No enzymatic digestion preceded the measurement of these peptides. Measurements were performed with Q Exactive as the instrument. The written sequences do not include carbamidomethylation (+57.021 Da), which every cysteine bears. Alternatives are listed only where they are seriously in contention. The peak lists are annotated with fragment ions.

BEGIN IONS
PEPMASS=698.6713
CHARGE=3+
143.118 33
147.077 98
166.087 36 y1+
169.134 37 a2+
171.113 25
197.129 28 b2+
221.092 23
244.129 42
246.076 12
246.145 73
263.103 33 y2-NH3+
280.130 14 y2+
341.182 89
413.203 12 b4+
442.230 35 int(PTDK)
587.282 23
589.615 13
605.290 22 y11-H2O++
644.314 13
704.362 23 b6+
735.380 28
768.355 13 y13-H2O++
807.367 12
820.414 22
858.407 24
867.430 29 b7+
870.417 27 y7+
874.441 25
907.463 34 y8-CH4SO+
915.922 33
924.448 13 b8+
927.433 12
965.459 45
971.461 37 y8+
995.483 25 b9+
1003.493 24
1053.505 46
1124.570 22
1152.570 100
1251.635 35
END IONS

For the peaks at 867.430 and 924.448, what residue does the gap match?
The observed gap, 57.018, agrees with the residue mass of glycine (G), 57.021.

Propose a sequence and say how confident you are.
VPTDKYYGAQTVRSTM(ox)NF, 99%

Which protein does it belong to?
Fumarate hydratase, mitochondrial (Fh, P97807, Mus musculus), residues 59 to 76.

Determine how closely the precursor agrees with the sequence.
A theoretical m/z of 698.6702 puts the error at +1.6 ppm.

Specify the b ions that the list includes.
b2, b4, b6, b7, b8 and b9.